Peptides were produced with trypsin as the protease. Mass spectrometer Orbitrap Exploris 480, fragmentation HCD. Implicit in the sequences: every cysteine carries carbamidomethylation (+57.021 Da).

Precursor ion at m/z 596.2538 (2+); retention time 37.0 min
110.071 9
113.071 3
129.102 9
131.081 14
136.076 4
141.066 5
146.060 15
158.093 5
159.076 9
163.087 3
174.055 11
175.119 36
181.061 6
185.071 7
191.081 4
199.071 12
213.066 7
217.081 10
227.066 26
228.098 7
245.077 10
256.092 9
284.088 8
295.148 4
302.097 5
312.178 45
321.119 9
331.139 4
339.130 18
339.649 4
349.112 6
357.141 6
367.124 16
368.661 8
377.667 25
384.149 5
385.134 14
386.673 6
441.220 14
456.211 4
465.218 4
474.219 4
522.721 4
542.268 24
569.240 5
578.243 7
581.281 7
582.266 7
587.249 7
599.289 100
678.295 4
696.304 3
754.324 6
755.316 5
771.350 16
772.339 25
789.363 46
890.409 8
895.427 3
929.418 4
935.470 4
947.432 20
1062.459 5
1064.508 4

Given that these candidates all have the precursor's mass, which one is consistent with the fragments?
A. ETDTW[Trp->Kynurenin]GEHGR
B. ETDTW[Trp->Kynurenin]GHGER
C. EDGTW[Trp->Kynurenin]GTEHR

C, sequence EDGTW[Trp->Kynurenin]GTEHR.

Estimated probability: 90%
Identified fragments: {"110.071": "Imm-H", "131.081": "int(GT-CO)", "141.066": "int(GT-H2O)", "158.093": "y1-NH3", "159.076": "int(GT)", "175.119": "y1", "217.081": "a2", "227.066": "b2-H2O", "245.077": "b2", "284.088": "b3-H2O", "295.148": "y2-NH3", "302.097": "b3", "312.178": "y2", "385.134": "b4-H2O", "386.673": "y6-NH3++", "441.220": "y3", "465.218": "y8-H2O++", "474.219": "y8++", "542.268": "y4", "581.281": "y5-H2O", "582.266": "y5-NH3", "587.249": "precursor-H2O++", "599.289": "y5", "771.350": "y6-H2O", "772.339": "y6-NH3", "789.363": "y6", "890.409": "y7", "929.418": "y8-H2O", "947.432": "y8", "1062.459": "y9"}